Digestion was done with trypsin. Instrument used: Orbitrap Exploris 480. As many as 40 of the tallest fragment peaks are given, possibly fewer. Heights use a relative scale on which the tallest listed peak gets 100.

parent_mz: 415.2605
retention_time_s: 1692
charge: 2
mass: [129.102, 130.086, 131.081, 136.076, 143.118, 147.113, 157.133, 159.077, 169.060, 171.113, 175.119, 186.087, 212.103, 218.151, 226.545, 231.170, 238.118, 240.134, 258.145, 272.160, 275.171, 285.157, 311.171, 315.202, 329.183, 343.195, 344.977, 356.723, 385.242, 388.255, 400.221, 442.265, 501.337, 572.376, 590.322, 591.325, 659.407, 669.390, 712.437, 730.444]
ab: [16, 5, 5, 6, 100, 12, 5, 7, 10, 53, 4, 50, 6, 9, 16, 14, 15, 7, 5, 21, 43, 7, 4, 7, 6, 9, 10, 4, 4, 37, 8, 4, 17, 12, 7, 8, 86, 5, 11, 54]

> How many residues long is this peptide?
9 residues long.

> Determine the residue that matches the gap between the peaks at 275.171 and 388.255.
The step is 113.084; leucine or isoleucine (L/I) has residue mass 113.084 and matches it.

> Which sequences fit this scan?
#1 VASAIIGAK (prob. 99%)

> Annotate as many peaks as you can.
- a2, 143.118
- y7, 659.407
- y8, 730.444
- b2, 171.113
- y3, 275.171
- y4, 388.255
- internal SAI, 272.160
- y5, 501.337
- y1-H2O, 129.102
- y6, 572.376
- y1, 147.113
- y8-H2O, 712.437
- internal ASAI, 343.195
- y2, 218.151
- b3-H2O, 240.134
- internal AS, 159.077
- b4, 329.183
- internal AS-CO, 131.081
- y1-NH3, 130.086
- b3, 258.145
- b4-H2O, 311.171
- y8-H2O^2, 356.723
- b5, 442.265
- internal SAII, 385.242

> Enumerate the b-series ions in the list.
b2, b3, b4 and b5.

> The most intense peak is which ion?
Identity of m/z 143.118: a2 - the first 2 residues (VA), charge 1+, minus CO.

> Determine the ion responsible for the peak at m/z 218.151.
The annotation at m/z 218.151 is y2, which stands for the last 2 residues (AK), charge 1+.

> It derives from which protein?
Phosphate butyryltransferase (CBS1_01035, A0ABX5QPS2), residues 261 to 269.